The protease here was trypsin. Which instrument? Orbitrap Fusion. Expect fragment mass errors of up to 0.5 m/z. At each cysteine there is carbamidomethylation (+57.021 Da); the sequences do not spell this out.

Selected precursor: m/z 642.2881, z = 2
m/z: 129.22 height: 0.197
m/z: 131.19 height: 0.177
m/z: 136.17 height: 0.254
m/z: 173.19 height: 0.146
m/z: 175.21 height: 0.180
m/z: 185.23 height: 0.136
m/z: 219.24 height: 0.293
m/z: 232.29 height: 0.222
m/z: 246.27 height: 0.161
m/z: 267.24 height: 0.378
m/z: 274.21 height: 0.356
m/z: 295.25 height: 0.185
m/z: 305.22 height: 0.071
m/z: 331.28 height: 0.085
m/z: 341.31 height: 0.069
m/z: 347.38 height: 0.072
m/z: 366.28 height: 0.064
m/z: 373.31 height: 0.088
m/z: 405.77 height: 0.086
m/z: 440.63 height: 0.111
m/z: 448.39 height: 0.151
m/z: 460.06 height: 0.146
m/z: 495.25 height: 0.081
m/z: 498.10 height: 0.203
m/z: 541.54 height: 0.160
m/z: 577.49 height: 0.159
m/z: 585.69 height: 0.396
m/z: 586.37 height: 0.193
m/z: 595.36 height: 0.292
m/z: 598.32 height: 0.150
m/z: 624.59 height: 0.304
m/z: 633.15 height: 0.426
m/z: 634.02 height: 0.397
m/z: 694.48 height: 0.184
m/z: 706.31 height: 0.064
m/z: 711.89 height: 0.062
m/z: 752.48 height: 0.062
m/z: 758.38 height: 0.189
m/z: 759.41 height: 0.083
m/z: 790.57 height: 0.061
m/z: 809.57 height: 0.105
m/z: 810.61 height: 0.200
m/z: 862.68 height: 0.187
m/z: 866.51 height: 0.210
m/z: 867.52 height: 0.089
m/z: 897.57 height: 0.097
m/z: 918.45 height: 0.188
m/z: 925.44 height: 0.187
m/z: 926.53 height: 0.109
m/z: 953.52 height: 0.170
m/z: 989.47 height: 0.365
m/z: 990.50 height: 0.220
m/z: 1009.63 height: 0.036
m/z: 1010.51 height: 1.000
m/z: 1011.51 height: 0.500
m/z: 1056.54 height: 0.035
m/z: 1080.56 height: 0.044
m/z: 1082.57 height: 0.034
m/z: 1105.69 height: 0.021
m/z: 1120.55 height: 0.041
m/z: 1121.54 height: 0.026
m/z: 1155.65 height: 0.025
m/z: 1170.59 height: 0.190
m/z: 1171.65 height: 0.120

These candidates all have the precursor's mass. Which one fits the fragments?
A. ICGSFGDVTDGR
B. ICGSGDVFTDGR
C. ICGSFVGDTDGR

(B)
Matching the b and y ions to the spectrum gives 11 for A, 14 for B and 11 for C.

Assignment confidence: confident, 99%
Ions assigned: [(175.21, "y_1"), (232.29, "y_2"), (246.27, "a_2"), (274.21, "b_2"), (331.28, "b_3"), (347.38, "y_3"), (448.39, "y_4"), (585.69, "y_11 2+"), (595.36, "y_5"), (633.15, "precursor-H2O 2+"), (694.48, "y_6"), (809.57, "y_7"), (866.51, "y_8"), (867.52, "y_8 isotope"), (953.52, "y_9"), (1010.51, "y_10"), (1011.51, "y_10 isotope"), (1170.59, "y_11"), (1171.65, "y_11 isotope")]